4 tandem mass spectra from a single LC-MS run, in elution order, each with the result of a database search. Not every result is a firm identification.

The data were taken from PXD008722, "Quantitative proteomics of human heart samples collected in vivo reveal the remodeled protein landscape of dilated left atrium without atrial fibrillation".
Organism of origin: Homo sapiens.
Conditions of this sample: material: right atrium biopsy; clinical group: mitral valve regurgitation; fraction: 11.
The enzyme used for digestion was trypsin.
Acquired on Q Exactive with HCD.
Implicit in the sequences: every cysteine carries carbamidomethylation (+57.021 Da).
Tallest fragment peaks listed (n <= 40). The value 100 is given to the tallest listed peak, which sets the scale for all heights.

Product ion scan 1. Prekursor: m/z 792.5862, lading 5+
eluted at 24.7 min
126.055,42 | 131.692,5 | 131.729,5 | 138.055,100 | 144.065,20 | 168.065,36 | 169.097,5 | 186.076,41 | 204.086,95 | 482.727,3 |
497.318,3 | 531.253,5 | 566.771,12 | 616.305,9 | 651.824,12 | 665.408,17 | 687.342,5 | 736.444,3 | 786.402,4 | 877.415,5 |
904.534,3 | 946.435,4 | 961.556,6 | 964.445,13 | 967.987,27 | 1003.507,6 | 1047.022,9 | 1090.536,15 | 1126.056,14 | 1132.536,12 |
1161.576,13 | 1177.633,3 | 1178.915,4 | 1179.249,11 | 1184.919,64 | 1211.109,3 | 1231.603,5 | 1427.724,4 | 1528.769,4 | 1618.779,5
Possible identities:
  SRPQASSYSPAVAASSAPATHTSYSEGPAAPAPKPR, carrying O-linked sugar of composition HexNAc2 (+406.159 Da) at an undetermined site	90%
Peak identities: 138.055 = HexNAc fragment; 204.086 = HexNAc; 1184.919 = Y0 3+; 186.076 = HexNAc-H2O; 168.065 = HexNAc-2H2O; 967.987 = y19 2+; 144.065 = HexNAc fragment; 665.408 = y6; 1090.536 = y22 2+; 1126.056 = y23 2+; 1161.576 = y24 2+; 964.445 = b9; 651.824 = b13 2+; 1132.536 = b11; 566.771 = b11 2+; 616.305 = b12 2+; 1047.022 = y21 2+; 961.556 = y10; 1003.507 = y20 2+; 687.342 = b14 2+; 877.415 = b8; 1231.603 = b12; 169.097 = internal PA; 1618.779 = b17; 531.253 = b10 2+; 946.435 = b9-H2O; 1528.769 = y15; 1427.724 = y14; 904.534 = y9; 497.318 = y4; 736.444 = y7; 1211.109 = y25 2+; 1177.633 = y12; 482.727 = b9 2+

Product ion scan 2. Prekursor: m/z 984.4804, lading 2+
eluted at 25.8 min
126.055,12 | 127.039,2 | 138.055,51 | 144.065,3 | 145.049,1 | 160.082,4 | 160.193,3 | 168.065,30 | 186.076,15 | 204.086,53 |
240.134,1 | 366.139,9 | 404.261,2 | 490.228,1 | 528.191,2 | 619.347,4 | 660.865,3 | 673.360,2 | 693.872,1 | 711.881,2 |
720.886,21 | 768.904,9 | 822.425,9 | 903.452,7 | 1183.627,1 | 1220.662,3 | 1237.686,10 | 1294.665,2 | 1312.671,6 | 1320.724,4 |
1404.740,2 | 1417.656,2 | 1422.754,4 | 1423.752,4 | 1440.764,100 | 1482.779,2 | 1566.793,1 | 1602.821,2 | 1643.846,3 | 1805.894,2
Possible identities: no reliable match

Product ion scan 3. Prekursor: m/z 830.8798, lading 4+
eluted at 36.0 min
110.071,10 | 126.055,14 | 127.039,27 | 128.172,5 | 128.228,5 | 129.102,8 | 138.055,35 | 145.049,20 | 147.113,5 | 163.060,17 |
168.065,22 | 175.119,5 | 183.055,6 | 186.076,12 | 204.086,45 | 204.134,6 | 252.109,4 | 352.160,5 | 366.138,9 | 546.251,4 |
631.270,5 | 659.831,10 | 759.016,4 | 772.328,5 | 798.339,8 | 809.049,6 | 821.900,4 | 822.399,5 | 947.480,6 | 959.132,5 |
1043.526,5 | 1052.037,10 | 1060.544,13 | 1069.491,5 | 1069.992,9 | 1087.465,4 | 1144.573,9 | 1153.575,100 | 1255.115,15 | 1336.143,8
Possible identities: not identified

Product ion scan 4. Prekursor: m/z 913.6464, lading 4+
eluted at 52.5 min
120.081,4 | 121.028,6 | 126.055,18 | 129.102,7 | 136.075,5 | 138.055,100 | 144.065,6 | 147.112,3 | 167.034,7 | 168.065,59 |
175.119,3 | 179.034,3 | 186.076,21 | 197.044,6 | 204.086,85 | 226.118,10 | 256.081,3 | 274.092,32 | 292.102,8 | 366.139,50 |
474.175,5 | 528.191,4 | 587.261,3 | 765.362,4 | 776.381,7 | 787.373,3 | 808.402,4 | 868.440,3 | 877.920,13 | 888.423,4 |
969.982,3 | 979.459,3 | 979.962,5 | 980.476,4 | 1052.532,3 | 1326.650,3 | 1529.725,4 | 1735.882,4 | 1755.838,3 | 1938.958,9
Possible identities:
  ALPQPQN(HexNAc4Hex5NeuAc1)VTSLLGCTH selected as M+2	90%
Peak identities: 138.055 = HexNAc fragment; 204.086 = HexNAc; 168.065 = HexNAc-2H2O; 366.139 = HexHexNAc; 274.092 = NeuAc-H2O; 186.076 = HexNAc-H2O; 226.118 = internal PQ; 1938.958 = Y1; 292.102 = NeuAc; 776.381 = y14 2+; 144.065 = HexNAc fragment; 474.175 = y4; 528.191 = Hex2HexNAc; 888.423 = y8; 1735.882 = Y0; 969.982 = Y1 2+; 787.373 = y7; 1326.650 = y12; 587.261 = y5; 868.440 = Y0 2+